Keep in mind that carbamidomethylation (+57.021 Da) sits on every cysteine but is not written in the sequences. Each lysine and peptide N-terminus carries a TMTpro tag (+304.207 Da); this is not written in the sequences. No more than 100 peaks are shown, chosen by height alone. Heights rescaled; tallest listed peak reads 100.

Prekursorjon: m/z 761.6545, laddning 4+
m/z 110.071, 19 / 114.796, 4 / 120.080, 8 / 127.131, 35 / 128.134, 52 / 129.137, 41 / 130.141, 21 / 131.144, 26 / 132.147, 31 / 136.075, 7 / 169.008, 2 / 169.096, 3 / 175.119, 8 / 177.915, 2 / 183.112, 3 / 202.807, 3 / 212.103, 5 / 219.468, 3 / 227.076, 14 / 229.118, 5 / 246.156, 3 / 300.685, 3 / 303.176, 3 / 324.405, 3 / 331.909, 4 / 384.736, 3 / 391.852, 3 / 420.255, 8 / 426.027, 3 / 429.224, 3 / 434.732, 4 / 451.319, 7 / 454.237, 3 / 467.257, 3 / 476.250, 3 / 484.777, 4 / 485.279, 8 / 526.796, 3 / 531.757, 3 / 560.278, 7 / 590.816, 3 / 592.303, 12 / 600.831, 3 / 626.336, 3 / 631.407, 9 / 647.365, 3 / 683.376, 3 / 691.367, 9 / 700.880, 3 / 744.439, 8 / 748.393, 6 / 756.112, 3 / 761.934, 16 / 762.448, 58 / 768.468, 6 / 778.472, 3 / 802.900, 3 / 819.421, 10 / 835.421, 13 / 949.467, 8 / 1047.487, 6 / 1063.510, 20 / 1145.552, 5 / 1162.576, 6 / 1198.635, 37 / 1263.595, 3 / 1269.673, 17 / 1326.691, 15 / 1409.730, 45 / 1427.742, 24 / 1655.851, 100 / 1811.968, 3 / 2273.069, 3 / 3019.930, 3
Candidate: AAIAHAETEAGTIDILVNNSGVSTTQR (prob. 99%)
Mass error: -0.6 ppm | Matched intensity: 72% | Bonds covered: 18 of 26 | Residues the ladder does not order: A1-A4, T8-E9, I13-D14, S23-T25
Fragment matches: [(175.119, "y1"), (303.176, "y2"), (592.303, "y5"), (691.367, "y6"), (748.393, "y7"), (835.421, "y8"), (949.467, "y9"), (1063.510, "y10"), (1162.576, "y11"), (631.407, "b4"), (768.468, "b5"), (384.736, "b5(2+)"), (420.255, "b6(2+)"), (484.777, "b7(2+)"), (1198.635, "b9"), (1269.673, "b10"), (1326.691, "b11"), (1427.742, "b12"), (1655.851, "b14"), (1145.552, "y11-17"), (590.816, "b9-18(2+)"), (626.336, "b10-18(2+)"), (1409.730, "b12-18"), (819.421, "b14-18(2+)"), (229.118, "internal-ID"), (110.071, "imm(H)"), (127.131, "tag reporter"), (128.134, "tag reporter"), (129.137, "tag reporter"), (130.141, "tag reporter"), (131.144, "tag reporter"), (132.147, "tag reporter")]

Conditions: Digestion enzyme: trypsin. The experiment used Orbitrap Exploris 480 as its mass spectrometer. These are deconvoluted peaks, so an ion of higher charge, the precursor included, can appear at its 1+ m/z.